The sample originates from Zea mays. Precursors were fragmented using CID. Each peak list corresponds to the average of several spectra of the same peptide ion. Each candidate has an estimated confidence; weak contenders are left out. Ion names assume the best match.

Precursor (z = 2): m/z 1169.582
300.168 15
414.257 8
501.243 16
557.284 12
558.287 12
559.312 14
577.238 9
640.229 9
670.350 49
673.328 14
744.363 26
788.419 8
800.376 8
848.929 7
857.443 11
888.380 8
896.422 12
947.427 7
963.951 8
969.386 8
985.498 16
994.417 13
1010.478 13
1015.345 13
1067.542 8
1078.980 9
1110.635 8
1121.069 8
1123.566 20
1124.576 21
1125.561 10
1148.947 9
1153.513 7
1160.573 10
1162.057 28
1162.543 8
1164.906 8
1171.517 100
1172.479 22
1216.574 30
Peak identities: 300.168 = b2, 501.243 = y4, 670.350 = b5, 673.328 = y6, 744.363 = y7, 857.443 = y8, 1010.478 = b8, 1123.566 = b9, 1124.576 = b9 13C, 1125.561 = b9 13C2, 1160.573 = prec-H2O++
Best hit: LWIEQPENIPTC[Carbamidomethyl]IATAPC[Carbamidomethyl]PK [highly likely, 90%]
Calculated mass: 2337.1497 Da; Intensity explained: 33%